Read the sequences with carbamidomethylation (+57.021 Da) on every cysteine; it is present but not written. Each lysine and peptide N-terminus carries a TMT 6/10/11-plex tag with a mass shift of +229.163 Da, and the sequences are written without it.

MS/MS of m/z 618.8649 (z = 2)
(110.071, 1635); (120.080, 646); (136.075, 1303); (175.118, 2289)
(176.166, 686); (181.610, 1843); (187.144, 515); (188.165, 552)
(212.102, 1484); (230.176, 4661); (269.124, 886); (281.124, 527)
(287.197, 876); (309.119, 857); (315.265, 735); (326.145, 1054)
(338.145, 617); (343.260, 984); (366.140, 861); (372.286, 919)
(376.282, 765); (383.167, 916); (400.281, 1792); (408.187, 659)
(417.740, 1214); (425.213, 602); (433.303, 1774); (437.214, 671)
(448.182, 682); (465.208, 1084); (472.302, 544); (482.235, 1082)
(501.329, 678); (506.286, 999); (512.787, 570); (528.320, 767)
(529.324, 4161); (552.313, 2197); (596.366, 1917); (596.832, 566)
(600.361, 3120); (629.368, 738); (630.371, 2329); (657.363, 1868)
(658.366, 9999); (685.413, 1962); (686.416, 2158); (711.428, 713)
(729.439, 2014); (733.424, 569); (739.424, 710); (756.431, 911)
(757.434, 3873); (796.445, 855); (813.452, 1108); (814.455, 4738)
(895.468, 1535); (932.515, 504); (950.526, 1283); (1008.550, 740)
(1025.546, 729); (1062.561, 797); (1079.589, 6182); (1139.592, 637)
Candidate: IGIGDYTIR - 0.40; something unlisted - 0.60
Neutral mass: 1235.715 Da
Identified fragments: 136.075 [immonium Y], 175.118 [y1], 315.265 [a1], 343.260 [b1], 372.286 [a2], 400.281 [b2], 552.313 [y4], 685.413 [b5]

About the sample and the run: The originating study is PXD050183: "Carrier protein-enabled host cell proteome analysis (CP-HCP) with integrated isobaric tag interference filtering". Sample: Escherichia coli. The study tests how a high-abundance recombinant protein (BSA) interferes with quantification of E. coli host cell proteins in TMT-multiplexed carrier-proteome experiments. It compares MS2 and MS3 (SPS with real-time search) acquisition methods and introduces an interference detection channel to flag co-isolation and co-fragmentation. Experimental condition: strain: DH5-alpha; material: cell lysate digest; medium: LB broth. The digestion used trypsin. MS/MS on Orbitrap Fusion, fragmentation by HCD.